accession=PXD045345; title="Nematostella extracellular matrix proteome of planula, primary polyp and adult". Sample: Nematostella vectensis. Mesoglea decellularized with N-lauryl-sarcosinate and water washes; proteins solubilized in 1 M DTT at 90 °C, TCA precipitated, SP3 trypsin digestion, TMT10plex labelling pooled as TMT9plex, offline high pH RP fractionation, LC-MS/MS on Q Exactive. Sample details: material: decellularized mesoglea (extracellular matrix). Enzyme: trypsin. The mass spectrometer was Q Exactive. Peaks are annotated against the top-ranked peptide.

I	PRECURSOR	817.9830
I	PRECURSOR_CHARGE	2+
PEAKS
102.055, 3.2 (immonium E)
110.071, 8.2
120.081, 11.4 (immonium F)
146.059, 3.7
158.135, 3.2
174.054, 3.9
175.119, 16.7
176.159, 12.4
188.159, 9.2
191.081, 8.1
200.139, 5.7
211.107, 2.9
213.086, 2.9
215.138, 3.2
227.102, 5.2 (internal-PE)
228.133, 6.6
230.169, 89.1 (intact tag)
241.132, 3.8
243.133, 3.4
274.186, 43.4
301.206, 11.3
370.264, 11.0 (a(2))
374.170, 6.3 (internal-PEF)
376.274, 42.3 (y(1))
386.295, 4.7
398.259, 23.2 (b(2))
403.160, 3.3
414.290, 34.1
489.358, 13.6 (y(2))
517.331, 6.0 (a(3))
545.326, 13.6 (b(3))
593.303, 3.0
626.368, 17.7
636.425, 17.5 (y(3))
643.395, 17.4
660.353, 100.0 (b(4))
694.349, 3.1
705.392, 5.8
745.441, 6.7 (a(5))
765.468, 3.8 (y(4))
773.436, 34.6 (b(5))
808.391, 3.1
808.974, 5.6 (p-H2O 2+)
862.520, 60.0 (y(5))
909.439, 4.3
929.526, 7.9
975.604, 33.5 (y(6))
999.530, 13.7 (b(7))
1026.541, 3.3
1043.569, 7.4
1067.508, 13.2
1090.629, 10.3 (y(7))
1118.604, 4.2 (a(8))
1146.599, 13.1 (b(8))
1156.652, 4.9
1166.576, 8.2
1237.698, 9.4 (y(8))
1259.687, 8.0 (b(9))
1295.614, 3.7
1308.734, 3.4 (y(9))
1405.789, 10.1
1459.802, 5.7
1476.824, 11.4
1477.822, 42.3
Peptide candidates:
- [TMT6plex]-PAFDLPEFIK[TMT6plex] | 99%
Modified residues: a TMT 6/10/11-plex tag on the N-terminus and a TMT 6/10/11-plex tag on K10
Intensity explained: 60%
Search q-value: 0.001
Organism: Nematostella vectensis
Measured neutral mass: 1633.951 Da